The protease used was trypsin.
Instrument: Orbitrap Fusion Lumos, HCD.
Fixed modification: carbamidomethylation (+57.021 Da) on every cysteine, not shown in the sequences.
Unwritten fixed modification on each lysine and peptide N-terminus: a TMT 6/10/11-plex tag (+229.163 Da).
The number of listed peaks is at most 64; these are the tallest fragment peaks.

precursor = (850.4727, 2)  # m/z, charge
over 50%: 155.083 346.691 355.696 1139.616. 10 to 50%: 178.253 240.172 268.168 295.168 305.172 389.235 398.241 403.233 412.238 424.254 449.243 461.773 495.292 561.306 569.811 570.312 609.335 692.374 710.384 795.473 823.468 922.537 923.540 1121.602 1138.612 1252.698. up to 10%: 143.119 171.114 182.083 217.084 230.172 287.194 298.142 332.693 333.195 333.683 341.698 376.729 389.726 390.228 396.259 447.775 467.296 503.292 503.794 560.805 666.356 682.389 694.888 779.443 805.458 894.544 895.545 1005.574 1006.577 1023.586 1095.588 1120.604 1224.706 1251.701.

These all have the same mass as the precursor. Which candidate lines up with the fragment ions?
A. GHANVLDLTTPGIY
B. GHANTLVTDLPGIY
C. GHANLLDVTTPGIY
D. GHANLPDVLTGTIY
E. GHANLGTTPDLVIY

Option B.

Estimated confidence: almost certain
Annotation: y_1 (182.083) | tag ion (230.172) | int LPG (268.168) | b_1 (287.194) | y_2 (295.168) | a_2 (396.259) | b_2 (424.254) | y_4 (449.243) | b_7^2 (461.773) | a_3 (467.296) | b_3 (495.292) | b_8-18^2 (503.292) | b_8-18^2+i (503.794) | b_9-18^2 (560.805) | b_9^2 (569.811) | b_4 (609.335) | a_5 (682.389) | b_5-18 (692.374) | b_5 (710.384) | a_6 (795.473) | b_6-18 (805.458) | b_6 (823.468) | a_7 (894.544) | b_7 (922.537) | b_7+i (923.540) | b_8-18 (1005.574) | b_8 (1023.586) | b_9-18 (1120.604) | b_9 (1138.612) | b_10 (1251.701)